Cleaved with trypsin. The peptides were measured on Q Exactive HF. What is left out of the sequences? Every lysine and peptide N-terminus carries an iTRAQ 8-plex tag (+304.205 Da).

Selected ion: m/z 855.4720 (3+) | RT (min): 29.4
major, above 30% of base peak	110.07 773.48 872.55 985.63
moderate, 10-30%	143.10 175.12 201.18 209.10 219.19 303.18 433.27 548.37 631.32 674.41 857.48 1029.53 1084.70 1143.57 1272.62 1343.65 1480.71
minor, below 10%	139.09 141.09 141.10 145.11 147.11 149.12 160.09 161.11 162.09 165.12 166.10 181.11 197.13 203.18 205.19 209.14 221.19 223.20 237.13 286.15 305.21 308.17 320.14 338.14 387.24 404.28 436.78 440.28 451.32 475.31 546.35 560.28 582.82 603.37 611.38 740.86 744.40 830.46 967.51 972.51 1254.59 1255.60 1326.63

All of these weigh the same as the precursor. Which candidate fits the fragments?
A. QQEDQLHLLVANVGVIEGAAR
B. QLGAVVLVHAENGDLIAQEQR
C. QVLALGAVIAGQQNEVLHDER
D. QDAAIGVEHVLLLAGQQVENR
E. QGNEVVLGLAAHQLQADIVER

B, peptide QLGAVVLVHAENGDLIAQEQR.

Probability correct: 0.99
Assigned peaks: {"110.07": "imm H", "175.12": "y1", "181.11": "int HA-CO", "209.10": "int HA", "209.14": "int VH-CO", "237.13": "int VH", "286.15": "y2-NH3", "303.18": "y2", "305.21": "whole tag", "308.17": "int VHA", "320.14": "int HAE-H2O", "338.14": "int HAE", "433.27": "b1", "546.35": "b2", "560.28": "y4", "603.37": "b3", "611.38": "b9²⁺", "631.32": "y5", "674.41": "b4", "740.86": "y13²⁺", "744.40": "y6", "773.48": "b5", "857.48": "y7", "872.55": "b6", "972.51": "y8", "985.63": "b7", "1029.53": "y9", "1084.70": "b8", "1143.57": "y10", "1254.59": "y11-H2O", "1255.60": "y11-H2O 13C", "1272.62": "y11", "1326.63": "y12-NH3", "1343.65": "y12", "1480.71": "y13"}